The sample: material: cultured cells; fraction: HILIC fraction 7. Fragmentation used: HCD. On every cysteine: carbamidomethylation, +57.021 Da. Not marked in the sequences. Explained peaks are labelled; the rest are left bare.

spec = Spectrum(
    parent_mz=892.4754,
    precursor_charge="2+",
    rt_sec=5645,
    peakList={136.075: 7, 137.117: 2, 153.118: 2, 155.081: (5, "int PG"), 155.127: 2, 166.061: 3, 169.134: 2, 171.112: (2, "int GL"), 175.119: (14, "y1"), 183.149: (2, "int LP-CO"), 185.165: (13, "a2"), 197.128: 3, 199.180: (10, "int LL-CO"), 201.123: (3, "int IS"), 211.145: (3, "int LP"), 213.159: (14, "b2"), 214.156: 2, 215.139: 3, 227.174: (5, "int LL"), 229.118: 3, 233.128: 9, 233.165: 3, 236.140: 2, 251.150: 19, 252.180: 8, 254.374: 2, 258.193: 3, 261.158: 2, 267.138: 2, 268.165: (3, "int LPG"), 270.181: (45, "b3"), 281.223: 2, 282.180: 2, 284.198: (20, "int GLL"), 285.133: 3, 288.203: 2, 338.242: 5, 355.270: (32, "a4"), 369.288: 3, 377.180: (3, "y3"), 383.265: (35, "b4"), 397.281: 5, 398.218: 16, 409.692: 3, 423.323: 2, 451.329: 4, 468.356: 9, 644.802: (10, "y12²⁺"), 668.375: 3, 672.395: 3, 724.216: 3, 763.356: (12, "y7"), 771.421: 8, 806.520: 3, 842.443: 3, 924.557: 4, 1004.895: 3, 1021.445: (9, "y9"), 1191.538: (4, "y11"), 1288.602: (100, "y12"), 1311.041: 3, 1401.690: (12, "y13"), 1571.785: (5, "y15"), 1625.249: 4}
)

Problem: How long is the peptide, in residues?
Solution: It contains 17 residues.

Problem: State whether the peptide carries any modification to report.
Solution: None to report.

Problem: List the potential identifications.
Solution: IVGLLPGLEEGSEISDR [99%]